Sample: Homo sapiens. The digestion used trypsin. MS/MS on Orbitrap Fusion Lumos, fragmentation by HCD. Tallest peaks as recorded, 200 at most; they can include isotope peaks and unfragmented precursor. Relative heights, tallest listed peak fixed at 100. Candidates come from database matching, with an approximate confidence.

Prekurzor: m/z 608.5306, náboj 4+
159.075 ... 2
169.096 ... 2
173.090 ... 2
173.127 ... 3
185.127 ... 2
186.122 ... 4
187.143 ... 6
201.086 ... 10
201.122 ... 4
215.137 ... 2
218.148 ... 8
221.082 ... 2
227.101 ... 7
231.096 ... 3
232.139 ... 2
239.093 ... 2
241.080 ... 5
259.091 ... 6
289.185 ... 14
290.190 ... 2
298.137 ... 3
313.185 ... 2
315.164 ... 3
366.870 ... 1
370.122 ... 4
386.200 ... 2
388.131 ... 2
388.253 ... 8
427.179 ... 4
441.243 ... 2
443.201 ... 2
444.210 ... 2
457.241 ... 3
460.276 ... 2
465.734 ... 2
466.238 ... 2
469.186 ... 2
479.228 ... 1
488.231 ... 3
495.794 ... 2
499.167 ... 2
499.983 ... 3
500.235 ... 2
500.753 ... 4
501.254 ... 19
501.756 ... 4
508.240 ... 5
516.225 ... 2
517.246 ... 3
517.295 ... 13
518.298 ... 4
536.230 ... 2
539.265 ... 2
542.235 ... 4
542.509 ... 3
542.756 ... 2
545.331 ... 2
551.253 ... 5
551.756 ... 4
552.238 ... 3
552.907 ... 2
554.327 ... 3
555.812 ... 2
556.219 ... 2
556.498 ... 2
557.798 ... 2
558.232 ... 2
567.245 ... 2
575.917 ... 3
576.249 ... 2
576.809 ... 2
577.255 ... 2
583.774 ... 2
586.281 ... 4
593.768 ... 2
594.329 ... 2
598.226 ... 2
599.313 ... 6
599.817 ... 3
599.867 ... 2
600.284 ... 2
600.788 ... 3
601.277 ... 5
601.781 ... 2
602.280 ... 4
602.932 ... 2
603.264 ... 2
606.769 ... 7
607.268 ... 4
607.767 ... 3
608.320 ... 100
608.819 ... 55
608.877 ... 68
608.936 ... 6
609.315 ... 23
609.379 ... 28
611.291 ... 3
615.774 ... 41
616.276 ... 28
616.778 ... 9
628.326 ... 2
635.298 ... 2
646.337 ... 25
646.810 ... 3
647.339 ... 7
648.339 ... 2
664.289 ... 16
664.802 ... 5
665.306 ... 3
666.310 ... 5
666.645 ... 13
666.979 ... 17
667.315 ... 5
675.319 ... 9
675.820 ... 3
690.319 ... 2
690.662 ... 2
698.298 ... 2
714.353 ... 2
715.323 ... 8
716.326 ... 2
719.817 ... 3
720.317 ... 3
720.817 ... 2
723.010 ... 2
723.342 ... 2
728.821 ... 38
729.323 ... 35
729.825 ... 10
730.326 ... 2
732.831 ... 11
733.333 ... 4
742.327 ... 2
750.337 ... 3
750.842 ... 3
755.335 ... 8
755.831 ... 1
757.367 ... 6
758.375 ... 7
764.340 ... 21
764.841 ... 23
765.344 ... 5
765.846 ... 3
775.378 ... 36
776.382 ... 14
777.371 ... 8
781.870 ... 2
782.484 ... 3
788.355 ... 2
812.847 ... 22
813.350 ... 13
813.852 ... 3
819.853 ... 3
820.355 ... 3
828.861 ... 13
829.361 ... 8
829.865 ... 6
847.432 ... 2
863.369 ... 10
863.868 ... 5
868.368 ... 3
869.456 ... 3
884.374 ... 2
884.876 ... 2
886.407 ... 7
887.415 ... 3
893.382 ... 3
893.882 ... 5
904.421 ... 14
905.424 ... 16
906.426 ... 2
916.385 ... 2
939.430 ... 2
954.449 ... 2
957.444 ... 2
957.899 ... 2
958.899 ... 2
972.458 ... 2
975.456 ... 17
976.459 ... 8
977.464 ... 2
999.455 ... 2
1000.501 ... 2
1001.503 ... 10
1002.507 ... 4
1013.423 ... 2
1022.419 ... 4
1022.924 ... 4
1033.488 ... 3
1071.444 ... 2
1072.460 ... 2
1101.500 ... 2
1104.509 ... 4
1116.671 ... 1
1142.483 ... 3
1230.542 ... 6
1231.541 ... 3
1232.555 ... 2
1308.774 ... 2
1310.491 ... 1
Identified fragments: 218.148 -> y_2+ | 289.185 -> y_3+ | 388.253 -> y_4+ | 517.295 -> y_5+ | 646.337 -> y_6+ | 775.378 -> y_7+ | 904.421 -> y_8+ | 975.456 -> y_9+ | 488.231 -> y_9++ | 1104.509 -> y_10+ | 601.277 -> y_11++ | 315.164 -> b_2+ | 386.200 -> b_3+ | 457.241 -> b_4+ | 586.281 -> b_5+ | 715.323 -> b_6+ | 972.458 -> b_8+ | 1101.500 -> b_9+ | 551.253 -> b_9++ | 1230.542 -> b_10+ | 615.774 -> b_10++ | 443.201 -> b_11+++ | 728.821 -> b_12++ | 764.340 -> b_13++ | 828.861 -> b_14++ | 552.907 -> b_14+++ | 893.382 -> b_15++ | 957.899 -> b_16++ | 1022.419 -> b_17++ | 201.122 -> y_2-NH3+ | 628.326 -> y_6-H2O+ | 757.367 -> y_7-H2O+ | 886.407 -> y_8-H2O+ | 957.444 -> y_9-H2O+ | 479.228 -> y_9-H2O++ | 298.137 -> b_2-NH3+ | 698.298 -> b_6-NH3+ | 954.449 -> b_8-H2O+ | 606.769 -> b_10-H2O++ | 719.817 -> b_12-H2O++ | 755.335 -> b_13-H2O++ | 819.853 -> b_14-H2O++ | 884.374 -> b_15-H2O++ | 1013.423 -> b_17-H2O++ | 173.090 -> int. EA-CO | 201.086 -> int. EA | 227.101 -> int. EP | 231.096 -> int. EE-CO | 241.080 -> int. EE-H2O | 259.091 -> int. EE | 370.122 -> int. EEE-H2O | 388.131 -> int. EEE | 427.179 -> int. EPEA | 516.225 -> int. EEKE | 556.219 -> int. PEAEE | 290.190 -> y_3+ isotope | 518.298 -> y_5+ isotope | 551.756 -> b_9++ isotope | 601.781 -> y_11++ isotope | 607.268 -> b_10-H2O++ isotope | 607.767 -> b_10-H2O++ 2nd isotope | 616.276 -> b_10++ isotope | 616.778 -> b_10++ 2nd isotope | 647.339 -> y_6+ isotope | 648.339 -> y_6+ 2nd isotope | 716.326 -> b_6+ isotope | 720.317 -> b_12-H2O++ isotope | 720.817 -> b_12-H2O++ 2nd isotope | 729.323 -> b_12++ isotope | 729.825 -> b_12++ 2nd isotope | 730.326 -> b_12++ 3rd isotope | 755.831 -> b_13-H2O++ isotope | 764.841 -> b_13++ isotope | 765.344 -> b_13++ 2nd isotope | 765.846 -> b_13++ 3rd isotope | 776.382 -> y_7+ isotope | 820.355 -> b_14-H2O++ isotope | 829.361 -> b_14++ isotope | 829.865 -> b_14++ 2nd isotope | 884.876 -> b_15-H2O++ isotope | 887.415 -> y_8-H2O+ isotope | 893.882 -> b_15++ isotope | 976.459 -> y_9+ isotope | 977.464 -> y_9+ 2nd isotope | 1022.924 -> b_17++ isotope | 1231.541 -> b_10+ isotope | 1232.555 -> b_10+ 2nd isotope
Ranked matches:
1) K[+57.0215]EAAEEKEEEPEAEEEEVAAK (confidence 0.55)
2) [+57.0215]-KEAAEEKEEEPEAEEEEVAAK (confidence 0.25)
3) KE[+57.0215]AAEEKEEEPEAEEEEVAAK (confidence 0.10)
Protein match: Neurofilament medium polypeptide (NEFM, P07197)
Protein's organism: Homo sapiens
Neutral mass: 2430.093 Da